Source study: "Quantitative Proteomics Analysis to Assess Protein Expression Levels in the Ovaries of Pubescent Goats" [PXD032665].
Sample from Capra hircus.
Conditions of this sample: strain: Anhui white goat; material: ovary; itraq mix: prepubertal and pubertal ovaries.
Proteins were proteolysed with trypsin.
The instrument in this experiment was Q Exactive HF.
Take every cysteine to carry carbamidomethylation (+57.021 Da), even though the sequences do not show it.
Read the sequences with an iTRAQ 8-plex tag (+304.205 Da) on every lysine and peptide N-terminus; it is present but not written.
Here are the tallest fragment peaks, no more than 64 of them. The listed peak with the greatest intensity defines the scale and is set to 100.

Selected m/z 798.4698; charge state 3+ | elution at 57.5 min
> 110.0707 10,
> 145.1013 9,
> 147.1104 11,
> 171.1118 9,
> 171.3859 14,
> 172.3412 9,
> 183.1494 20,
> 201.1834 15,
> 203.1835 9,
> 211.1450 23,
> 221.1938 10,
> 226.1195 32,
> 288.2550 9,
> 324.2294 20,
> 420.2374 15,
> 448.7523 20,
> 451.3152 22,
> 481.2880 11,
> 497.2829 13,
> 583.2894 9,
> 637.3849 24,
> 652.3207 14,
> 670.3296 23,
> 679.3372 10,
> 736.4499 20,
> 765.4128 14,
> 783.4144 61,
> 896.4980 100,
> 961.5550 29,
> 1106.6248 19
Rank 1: DYSLLPLLAAAPQVGEK [0.99]
Modifications: only the fixed ones | Theoretical neutral mass: 2392.3827 Da | Residues whose order the peaks leave open: Y2-S3, P6-L7, L8-A11, P12-Q13, G15-E16
What each peak is:
> 110.0707 10 <unassigned>,
> 145.1013 9 <unassigned>,
> 147.1104 11 <unassigned>,
> 171.1118 9 <unassigned>,
> 171.3859 14 <unassigned>,
> 172.3412 9 <unassigned>,
> 183.1494 20 <LP-CO internal>,
> 201.1834 15 <unassigned>,
> 203.1835 9 <unassigned>,
> 211.1450 23 <LP internal>,
> 221.1938 10 <unassigned>,
> 226.1195 32 <PQ internal>,
> 288.2550 9 <unassigned>,
> 324.2294 20 <unassigned>,
> 420.2374 15 <b1>,
> 448.7523 20 <unassigned>,
> 451.3152 22 <y1>,
> 481.2880 11 <y6²⁺>,
> 497.2829 13 <unassigned>,
> 583.2894 9 <unassigned>,
> 637.3849 24 <y3>,
> 652.3207 14 <b3-H2O>,
> 670.3296 23 <b3>,
> 679.3372 10 <unassigned>,
> 736.4499 20 <y4>,
> 765.4128 14 <b4-H2O>,
> 783.4144 61 <b4>,
> 896.4980 100 <b5>,
> 961.5550 29 <y6>,
> 1106.6248 19 <b7>